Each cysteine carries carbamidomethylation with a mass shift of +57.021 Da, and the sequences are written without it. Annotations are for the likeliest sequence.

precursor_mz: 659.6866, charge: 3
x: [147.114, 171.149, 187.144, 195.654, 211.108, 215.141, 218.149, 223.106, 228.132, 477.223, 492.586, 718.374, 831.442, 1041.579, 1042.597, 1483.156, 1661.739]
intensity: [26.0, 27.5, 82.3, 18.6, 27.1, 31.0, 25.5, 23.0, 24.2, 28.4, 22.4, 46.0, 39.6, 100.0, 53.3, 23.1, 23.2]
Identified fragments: y(1)+ (147.11), y(2)+ (218.15), y(5)+ (477.22), y(8)+ (718.37), y(9)+ (831.44), y(11)+ (1041.58), b(2)+ (228.13), b(2)-NH3+ (211.11)
Best match: VQSYMAAGKPIIGAISGDAK
Posterior probability: 0.90
Elemental formula: C87H145N23O27S
Backbone bonds with an ion: 7 of 19
From protein: Capsular polysaccharide biosynthesis protein Cps4F (cps4F, A0A0H2UNL7)
Position in protein: 320-339
Taxon: Streptococcus pneumoniae
Measured neutral mass: 1976.038 Da

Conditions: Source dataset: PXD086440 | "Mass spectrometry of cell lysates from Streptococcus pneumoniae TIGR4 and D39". The study covers Streptococcus pneumoniae TIGR4 and Streptococcus pneumoniae D39. Sample conditions: strain: TIGR4; genotype: wild type; material: cell lysate; extract: size-exclusion fractions 4-5, >10 kDa, SDS-PAGE band. Digestion was done with trypsin. The spectra were recorded on Q Exactive HF.